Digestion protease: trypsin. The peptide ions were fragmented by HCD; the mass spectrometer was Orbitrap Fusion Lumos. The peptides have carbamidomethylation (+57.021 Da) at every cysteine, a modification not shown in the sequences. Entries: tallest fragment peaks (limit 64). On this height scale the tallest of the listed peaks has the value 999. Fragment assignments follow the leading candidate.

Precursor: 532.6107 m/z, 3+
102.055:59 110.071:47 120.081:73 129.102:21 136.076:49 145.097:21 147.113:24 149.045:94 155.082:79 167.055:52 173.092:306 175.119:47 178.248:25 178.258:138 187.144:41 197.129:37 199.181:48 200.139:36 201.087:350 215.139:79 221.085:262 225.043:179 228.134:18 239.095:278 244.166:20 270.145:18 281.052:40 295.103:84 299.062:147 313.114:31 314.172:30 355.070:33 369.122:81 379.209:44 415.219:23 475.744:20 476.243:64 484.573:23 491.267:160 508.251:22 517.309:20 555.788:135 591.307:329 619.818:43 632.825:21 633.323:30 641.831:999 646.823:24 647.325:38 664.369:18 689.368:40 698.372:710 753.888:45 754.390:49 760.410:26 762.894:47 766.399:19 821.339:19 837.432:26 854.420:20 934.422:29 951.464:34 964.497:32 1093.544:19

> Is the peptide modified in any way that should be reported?
No, none.

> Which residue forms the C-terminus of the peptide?
Residue: arginine (R).

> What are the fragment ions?
102.06: E immonium | 120.08: F immonium | 173.09: a2 | 175.12: y1 | 187.14: int IT-CO | 197.13: int IT-H2O | 201.09: b2 | 215.14: int IT | 314.17: b3 | 379.21: y3 | 415.22: b4 | 491.27: y8^2+ | 508.25: y4 | 555.79: y9^2+ | 591.31: y10^2+ | 632.83: y11-H2O^2+ | 633.32: y11-NH3^2+ | 641.83: y11^2+ | 647.33: y5-NH3 | 689.37: y12-H2O^2+ | 698.37: y12^2+ | 753.89: y13-H2O^2+ | 754.39: y13-H2O^2+ isotope | 760.41: y6-NH3 | 762.89: y13^2+ | 964.50: y8-NH3 | 1093.54: y9-NH3

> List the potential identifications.
AEITAEGFLREFGR
Reliability: confident, 99%

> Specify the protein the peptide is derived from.
Acyl-CoA dehydrogenase family member 10 (ACAD10, Q6JQN1), residues 94 to 107.